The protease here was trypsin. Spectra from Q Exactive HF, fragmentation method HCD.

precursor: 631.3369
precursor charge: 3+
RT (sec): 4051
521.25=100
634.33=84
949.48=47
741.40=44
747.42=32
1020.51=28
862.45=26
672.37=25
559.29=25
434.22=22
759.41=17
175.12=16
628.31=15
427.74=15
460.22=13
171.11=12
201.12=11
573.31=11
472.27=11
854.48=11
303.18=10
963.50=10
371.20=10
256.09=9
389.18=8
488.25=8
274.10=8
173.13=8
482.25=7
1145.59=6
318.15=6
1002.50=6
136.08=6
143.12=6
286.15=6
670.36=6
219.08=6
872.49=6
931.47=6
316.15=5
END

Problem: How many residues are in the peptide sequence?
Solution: Number of residues: 18.

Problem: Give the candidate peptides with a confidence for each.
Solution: VAVM(+15.99)AAISIASDLLSMQR [0.99]

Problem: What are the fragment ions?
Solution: 143.12 a2; 171.11 b2; 173.13 int IS-CO; 175.12 y1; 201.12 int IS; 219.08 int M(+15.99)A; 256.09 int ASD-H2O; 274.10 int ASD; 286.15 y2-NH3; 303.18 y2; 316.15 int SDL; 318.15 int AVM(+15.99); 389.18 int AVM(+15.99)A; 434.22 y3; 460.22 int LSMQ; 488.25 b5; 521.25 y4; 559.29 b6; 634.33 y5; 672.37 b7; 741.40 b8-H2O; 747.42 y6; 759.41 b8; 854.48 b9-H2O; 862.45 y7; 872.49 b9; 931.47 y8-H2O; 949.48 y8; 1002.50 y9-H2O; 1020.51 y9; 1145.59 b12

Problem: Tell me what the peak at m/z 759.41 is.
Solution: The ion b8 accounts for m/z 759.41: the first 8 residues (VAVMAAIS), charge 1+.

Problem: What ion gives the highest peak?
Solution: The ion at m/z 521.25 is y4, corresponding to the last 4 residues (SMQR), charge 1+.

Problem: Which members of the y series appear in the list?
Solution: y1, y2, y3, y4, y5, y6, y7, y8 and y9.

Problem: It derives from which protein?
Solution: Cell division protein ZapA (H16_A2974, Q0K7H1), residues 53 to 70.